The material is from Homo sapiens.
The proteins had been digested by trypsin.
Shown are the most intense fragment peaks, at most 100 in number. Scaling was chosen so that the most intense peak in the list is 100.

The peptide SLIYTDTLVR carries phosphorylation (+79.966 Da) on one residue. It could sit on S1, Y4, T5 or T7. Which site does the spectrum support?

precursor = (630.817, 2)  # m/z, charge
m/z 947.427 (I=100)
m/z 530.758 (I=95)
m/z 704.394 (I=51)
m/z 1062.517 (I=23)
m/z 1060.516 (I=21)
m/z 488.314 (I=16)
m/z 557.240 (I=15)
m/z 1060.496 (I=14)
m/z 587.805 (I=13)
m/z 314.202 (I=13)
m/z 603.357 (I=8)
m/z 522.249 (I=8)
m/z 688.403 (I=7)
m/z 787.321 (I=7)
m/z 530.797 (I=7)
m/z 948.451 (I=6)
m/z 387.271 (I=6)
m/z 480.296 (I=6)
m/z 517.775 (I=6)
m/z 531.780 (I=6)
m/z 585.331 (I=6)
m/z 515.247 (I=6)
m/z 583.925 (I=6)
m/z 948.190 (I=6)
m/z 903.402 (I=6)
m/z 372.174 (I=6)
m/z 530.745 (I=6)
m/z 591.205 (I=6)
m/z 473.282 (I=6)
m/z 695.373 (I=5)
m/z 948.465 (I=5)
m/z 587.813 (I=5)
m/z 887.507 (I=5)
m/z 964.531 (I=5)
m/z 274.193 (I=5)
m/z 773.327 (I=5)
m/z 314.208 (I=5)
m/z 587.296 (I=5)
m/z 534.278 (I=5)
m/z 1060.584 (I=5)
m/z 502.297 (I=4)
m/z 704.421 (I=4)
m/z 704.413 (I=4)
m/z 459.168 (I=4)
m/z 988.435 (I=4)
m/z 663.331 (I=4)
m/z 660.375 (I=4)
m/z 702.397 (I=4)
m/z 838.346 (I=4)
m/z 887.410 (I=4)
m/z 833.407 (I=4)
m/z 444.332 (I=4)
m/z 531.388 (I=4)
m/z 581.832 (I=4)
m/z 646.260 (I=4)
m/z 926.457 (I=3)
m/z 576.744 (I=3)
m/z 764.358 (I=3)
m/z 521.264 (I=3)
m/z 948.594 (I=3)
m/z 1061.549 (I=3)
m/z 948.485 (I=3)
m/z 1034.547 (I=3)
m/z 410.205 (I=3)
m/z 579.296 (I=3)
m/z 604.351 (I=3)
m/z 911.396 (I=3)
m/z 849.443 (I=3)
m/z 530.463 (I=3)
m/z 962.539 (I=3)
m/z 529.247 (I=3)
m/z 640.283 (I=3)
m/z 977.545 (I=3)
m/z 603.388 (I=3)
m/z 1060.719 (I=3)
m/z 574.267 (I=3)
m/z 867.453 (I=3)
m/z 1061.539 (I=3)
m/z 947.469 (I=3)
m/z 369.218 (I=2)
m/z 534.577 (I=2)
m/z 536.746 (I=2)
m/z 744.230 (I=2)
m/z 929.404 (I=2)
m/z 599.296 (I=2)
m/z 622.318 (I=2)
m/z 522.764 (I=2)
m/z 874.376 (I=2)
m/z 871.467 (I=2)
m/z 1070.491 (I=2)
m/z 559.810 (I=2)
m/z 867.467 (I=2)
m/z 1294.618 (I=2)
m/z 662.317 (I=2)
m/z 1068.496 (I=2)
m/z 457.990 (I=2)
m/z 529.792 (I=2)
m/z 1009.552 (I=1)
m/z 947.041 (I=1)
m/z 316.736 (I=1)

Localized to Y4: SLIY[+79.9663]TDTLVR. Modification at Y4 explains b4 at 557.240 and y6 at 704.394; modification at T5 does not. With the modification on Y4 there is a fit to y8++ at 530.758, y7 at 947.427 and y8 at 1060.516; with it on S1 there is not. Judged by y4 at 488.314, b4 at 557.240 and y6 at 704.394, the fit is to Y4 and not to T7.

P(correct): 99%
Fragment assignments: 314.208 is b3, 387.271 is y3, 488.314 is y4, 522.249 is y8-NH3++, 529.247 is a4, 530.758 is y8++, 557.240 is b4, 581.832 is precursor-H3PO4++, 585.331 is y5-H2O, 587.296 is y9++, 603.357 is y5, 640.283 is b5-H2O, 704.394 is y6, 773.327 is b6, 874.376 is b7, 929.404 is y7-H2O, 947.427 is y7, 1060.516 is y8, 1068.496 is b9-H2O